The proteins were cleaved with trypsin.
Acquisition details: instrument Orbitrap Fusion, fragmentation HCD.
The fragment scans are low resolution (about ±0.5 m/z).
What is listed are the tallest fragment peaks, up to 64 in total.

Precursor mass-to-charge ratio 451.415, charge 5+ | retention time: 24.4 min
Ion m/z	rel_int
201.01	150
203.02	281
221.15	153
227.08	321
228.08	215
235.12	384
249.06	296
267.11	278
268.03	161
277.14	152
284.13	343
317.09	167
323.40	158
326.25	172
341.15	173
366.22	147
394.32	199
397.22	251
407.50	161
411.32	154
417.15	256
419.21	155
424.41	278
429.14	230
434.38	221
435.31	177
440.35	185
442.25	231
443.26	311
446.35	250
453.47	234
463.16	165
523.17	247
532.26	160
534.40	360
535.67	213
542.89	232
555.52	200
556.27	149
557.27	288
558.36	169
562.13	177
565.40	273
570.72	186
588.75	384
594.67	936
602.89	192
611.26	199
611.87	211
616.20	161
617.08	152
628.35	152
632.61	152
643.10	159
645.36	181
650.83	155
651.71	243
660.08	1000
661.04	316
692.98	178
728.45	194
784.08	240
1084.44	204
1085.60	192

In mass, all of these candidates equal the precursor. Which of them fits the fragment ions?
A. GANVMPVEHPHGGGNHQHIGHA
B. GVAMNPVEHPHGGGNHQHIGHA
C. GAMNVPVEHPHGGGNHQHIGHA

Chosen: B (GVAMNPVEHPHGGGNHQHIGHA). Count the b and y ions that match: 17 for A, 19 for B and 17 for C.

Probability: 0.99
Marked peaks:
mz,ion
227.08,y2
284.13,y3
341.15,b4-H2O
397.22,y4
534.40,y5
542.89,y11²⁺
562.13,y16³⁺
594.67,y17³⁺
611.26,y12²⁺
660.08,y13²⁺
1084.44,y11